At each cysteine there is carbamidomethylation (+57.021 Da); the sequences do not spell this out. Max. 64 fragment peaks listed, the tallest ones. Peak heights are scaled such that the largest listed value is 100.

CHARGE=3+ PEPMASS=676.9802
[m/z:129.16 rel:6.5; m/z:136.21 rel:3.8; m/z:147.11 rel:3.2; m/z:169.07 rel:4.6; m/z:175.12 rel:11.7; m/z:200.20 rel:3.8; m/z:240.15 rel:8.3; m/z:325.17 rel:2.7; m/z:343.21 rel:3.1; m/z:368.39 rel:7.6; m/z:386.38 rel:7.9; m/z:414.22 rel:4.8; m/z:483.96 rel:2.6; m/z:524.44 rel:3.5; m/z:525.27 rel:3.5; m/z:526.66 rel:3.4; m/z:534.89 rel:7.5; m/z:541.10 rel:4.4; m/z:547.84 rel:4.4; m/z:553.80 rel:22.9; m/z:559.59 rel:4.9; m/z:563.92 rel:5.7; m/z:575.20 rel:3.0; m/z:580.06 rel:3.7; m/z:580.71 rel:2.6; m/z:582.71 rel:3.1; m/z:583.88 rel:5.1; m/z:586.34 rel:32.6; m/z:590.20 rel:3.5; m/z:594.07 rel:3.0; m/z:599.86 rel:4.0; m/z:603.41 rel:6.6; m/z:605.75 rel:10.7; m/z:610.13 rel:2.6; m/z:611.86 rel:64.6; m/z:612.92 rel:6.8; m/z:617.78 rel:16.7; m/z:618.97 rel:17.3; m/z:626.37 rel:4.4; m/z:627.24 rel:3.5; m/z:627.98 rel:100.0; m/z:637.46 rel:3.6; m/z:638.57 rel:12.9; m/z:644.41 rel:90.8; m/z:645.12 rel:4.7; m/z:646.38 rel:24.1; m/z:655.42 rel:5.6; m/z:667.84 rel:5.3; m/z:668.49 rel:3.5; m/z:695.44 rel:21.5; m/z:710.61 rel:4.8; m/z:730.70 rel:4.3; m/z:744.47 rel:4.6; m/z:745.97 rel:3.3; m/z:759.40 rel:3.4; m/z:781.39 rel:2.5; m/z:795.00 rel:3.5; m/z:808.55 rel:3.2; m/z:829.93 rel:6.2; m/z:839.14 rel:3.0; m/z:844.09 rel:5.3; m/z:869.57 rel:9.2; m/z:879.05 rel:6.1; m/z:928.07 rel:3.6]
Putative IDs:
* SSPAAKPGS(+79.97)T(+79.97)PSRPSSAKR | 0.35
* SSPAAKPGS(+79.97)TPS(+79.97)RPSSAKR | 0.30
* SSPAAKPGS(+79.97)TPSRPSS(+79.97)AKR | 0.15
* SSPAAKPGS(+79.97)TPSRPS(+79.97)SAKR | 0.10
Same sequence; the site is what is uncertain.
Organism: Homo sapiens
Measured neutral mass: 2027.919 Da
Peak assignments, taking the likeliest candidate: {"644.41": "parent-H3PO4^3", "586.34": "b18-H3PO4^3 or y17-H3PO4^3", "695.44": "y13-H3PO4^2", "175.12": "y1 or b2", "605.75": "b12-H2O^2", "534.89": "y10-H3PO4^2", "844.09": "y15^2", "583.88": "y10^2", "414.22": "b5", "744.47": "y13^2", "795.00": "y15-H3PO4^2", "759.40": "y14-H3PO4^2", "147.11": "a2", "808.55": "y14^2", "343.21": "b4", "325.17": "b4-H2O"}

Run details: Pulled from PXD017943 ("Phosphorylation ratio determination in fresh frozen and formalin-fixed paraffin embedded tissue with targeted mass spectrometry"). The biological material was derived from Homo sapiens. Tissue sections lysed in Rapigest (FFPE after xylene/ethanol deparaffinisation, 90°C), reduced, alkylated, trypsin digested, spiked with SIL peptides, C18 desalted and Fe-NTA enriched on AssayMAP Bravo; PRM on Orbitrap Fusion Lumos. Sample details: material: formalin-fixed paraffin-embedded brain tissue; clinical group: glioblastoma multiforme. Spectra from Orbitrap Fusion Lumos. Fragment masses are of low resolution, good to about 0.5 m/z.